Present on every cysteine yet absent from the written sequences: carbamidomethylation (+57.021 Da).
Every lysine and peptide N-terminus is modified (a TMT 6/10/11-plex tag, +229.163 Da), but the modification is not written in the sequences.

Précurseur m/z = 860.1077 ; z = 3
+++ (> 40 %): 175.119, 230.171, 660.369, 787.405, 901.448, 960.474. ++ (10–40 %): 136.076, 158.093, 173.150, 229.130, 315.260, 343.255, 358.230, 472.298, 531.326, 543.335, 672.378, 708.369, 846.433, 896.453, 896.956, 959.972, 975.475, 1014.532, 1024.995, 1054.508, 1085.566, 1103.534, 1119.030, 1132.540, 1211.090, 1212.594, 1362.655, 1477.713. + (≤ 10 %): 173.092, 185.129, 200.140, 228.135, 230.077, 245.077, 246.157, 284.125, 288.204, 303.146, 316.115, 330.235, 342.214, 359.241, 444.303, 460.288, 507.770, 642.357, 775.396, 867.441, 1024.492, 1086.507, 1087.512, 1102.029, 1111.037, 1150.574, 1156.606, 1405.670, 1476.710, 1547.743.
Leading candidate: LEAEN(+0.98)NLAAYRQEADEATLAR (99%)
Error: +5.4 ppm | Matched intensity: 80% | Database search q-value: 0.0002 | Source protein: Glial fibrillary acidic protein (Gfap, P03995) | Position in protein: 160-180 | Species: Mus musculus | Precursor neutral mass: 2577.301 Da | Stretches of unproven order: Y10-R11
Matched peaks: 136.076 imm. Y; 158.093 y1-NH3; 173.092 int(AT); 175.119 y1; 185.129 int(LA); 200.140 int(NL-CO); 228.135 int(NL); 229.130 y2-NH3; 230.077 int(N(+0.98)N); 230.171 cleaved tag; 245.077 int(EN(+0.98)); 246.157 y2; 315.260 a1; 316.115 int(AEN(+0.98)); 342.214 y3-NH3; 343.255 b1; 359.241 y3; 444.303 a2; 460.288 y4; 472.298 b2; 531.326 y5; 543.335 b3; 642.357 y6-H2O; 660.369 y6; 672.378 b4; 775.396 y7; 787.405 b5; 846.433 y8; 896.453 y16^2; 901.448 b6; 959.972 b15^2; 960.474 b15^2 isotope; 975.475 y9; 1014.532 b7; 1024.492 b16^2; 1024.995 b16^2 isotope; 1085.566 b8; 1086.507 y10-NH3; 1087.512 y10-NH3 isotope; 1102.029 b18-NH3^2; 1103.534 y10; 1156.606 b9; 1405.670 y12-NH3; 1476.710 y13-NH3; 1477.713 y13-NH3 isotope; 1547.743 y14-NH3

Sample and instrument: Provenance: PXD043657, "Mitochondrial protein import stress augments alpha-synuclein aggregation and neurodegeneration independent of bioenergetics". The sample was obtained from Mus musculus. Conditions of this sample: material: spinal cord, Triton X-100 insoluble fraction; extract: 0.5% Triton X-100 insoluble fraction. Enzymatic digestion was performed using trypsin. Acquisition instrument: Orbitrap Fusion Lumos.